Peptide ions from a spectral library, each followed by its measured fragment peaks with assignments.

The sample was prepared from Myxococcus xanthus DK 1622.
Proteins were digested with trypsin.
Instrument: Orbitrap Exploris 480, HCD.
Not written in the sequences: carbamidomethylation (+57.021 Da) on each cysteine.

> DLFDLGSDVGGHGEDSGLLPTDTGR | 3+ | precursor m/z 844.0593
263.102	9	int(FD)
297.183	3	?
323.661	23	y6^2
331.167	4	?
333.188	18	y3
344.147	4	?
376.187	15	b3
380.206	4	y7^2
457.230	4	?
473.206	4	b4-H2O
491.213	28	b4
549.266	3	y5
559.279	4	?
576.298	7	?
586.291	3	b5-H2O
604.295	9	b5
642.360	3	?
646.315	100	y6
661.333	4	?
727.854	5	y14^2
739.453	3	?
744.405	4	?
756.355	4	y15^2
759.401	20	y7
760.395	6	?
784.870	13	y16^2
796.328	4	?
820.856	3	b17-H2O^2
829.854	3	b17^2
830.368	3	?
834.403	10	y17^2
872.487	4	y8
886.414	4	?
891.916	7	y18^2
904.443	3	?
911.354	3	?
923.428	3	?
929.509	6	y9
935.433	18	y19^2
954.935	10	y20-H2O^2
963.944	75	y20^2
1016.539	10	y10
1020.489	23	y21^2
1020.986	33	y21^2 M+1
1068.996	5	y22-H2O^2
1078.004	38	y22^2
1131.560	6	y11
1139.485	4	?
1142.530	3	y23-H2O^2
1151.534	23	y23^2
1168.502	5	?
1195.584	4	?
1263.578	3	?
1281.581	10	?
1282.563	6	?
1317.624	12	y13
1318.647	6	?
1361.631	3	?
1396.649	4	?
1509.717	5	?
1568.739	3	y16
1657.789	3	?
1658.745	3	?
1771.808	5	?
Confidence: 99%